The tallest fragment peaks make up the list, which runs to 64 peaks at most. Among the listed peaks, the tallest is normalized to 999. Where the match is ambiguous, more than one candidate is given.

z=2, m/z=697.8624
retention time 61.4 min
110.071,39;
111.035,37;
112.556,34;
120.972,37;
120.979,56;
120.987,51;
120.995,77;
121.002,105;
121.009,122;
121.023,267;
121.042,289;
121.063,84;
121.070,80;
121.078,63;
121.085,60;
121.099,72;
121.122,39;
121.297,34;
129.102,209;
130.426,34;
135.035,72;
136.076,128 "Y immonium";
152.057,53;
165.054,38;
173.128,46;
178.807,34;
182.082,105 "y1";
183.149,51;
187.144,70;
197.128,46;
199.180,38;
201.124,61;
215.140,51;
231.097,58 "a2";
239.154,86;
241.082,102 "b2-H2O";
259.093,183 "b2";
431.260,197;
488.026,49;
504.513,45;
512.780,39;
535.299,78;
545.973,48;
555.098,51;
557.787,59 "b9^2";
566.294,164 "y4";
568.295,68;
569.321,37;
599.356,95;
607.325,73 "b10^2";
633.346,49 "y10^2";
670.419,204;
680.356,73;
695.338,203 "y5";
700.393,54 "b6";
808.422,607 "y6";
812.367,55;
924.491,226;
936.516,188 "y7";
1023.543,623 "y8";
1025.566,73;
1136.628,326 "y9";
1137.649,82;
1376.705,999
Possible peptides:
1. EEISKLEERVY - 0.99
Modifications: none
Molecular formula: C61H99N15O22
Calculated mass: 1393.7089 Da
Matched intensity: 38%
Cleavages seen: 9 of 10
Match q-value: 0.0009
Precursor neutral mass: 1393.710 Da
Stretches of unproven order: E8-R9

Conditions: Origin (species): Homo sapiens. Sample details: material: primary tumor tissue (colon); clinical group: colorectal signet ring cell carcinoma; extract: HLA class I peptides (W6/32 immunoprecipitation). Was there a digestion step? No, the peptides were measured without protease treatment. Instrument for these spectra: Orbitrap Ascend.